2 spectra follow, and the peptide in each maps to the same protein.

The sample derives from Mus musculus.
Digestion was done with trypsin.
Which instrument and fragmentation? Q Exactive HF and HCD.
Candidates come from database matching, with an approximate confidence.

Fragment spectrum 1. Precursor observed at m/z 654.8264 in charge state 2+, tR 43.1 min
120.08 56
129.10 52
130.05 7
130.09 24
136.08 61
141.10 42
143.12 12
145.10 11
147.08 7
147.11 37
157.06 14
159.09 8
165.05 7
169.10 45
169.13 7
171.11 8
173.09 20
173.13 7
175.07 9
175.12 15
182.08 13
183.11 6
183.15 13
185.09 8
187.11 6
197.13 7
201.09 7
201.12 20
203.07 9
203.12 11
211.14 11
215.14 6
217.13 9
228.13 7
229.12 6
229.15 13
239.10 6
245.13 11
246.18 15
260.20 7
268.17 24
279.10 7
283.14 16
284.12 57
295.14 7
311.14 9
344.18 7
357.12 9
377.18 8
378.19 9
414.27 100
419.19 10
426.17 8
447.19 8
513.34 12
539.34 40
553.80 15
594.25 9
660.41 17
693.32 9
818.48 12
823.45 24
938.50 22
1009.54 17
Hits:
* SDPADYFVPAVK [near certain, 99%]
Ion assignments:
120.08: imm F
129.10: y1-H2O
130.09: y1-NH3
136.08: imm Y
147.11: y1
175.07: a2
203.07: b2
229.15: y2-NH3
246.18: y2
268.17: int. VPA
284.12: int. DPA
414.27: y4
426.17: int. DYF
447.19: int. PADY
513.34: y5
553.80: y10++
594.25: int. PADYF
660.41: y6
693.32: int. PADYFV
938.50: y8
1009.54: y9

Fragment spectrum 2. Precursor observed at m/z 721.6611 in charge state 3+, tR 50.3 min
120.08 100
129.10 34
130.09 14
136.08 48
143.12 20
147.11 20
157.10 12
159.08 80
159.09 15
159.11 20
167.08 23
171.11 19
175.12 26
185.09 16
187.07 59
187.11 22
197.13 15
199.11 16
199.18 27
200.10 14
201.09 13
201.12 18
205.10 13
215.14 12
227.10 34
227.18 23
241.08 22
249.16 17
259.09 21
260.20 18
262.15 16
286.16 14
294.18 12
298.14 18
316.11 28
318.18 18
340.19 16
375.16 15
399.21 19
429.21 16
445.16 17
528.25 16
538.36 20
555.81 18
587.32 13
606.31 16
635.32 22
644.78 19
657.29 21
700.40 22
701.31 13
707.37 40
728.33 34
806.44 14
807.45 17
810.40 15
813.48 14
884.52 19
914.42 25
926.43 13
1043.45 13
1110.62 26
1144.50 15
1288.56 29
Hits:
* DAEEFGLLGSTEWAEEHSR [near certain, 99%]
Ion assignments:
120.08: imm F
159.08: a2
159.09: imm W
175.12: y1
187.07: b2
262.15: y2
316.11: b3
318.18: int. FGL
399.21: y3
445.16: b4
528.25: y4
644.78: y11++
657.29: y5
728.33: y6
914.42: y7
1043.45: y8
1144.50: y9
1288.56: y11

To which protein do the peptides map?
Glutamate carboxypeptidase 2 (Folh1, O35409).

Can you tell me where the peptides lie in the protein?
SDPADYFVPAVK (231-242), DAEEFGLLGSTEWAEEHSR (424-442).

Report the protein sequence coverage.
31/752 residues (4%).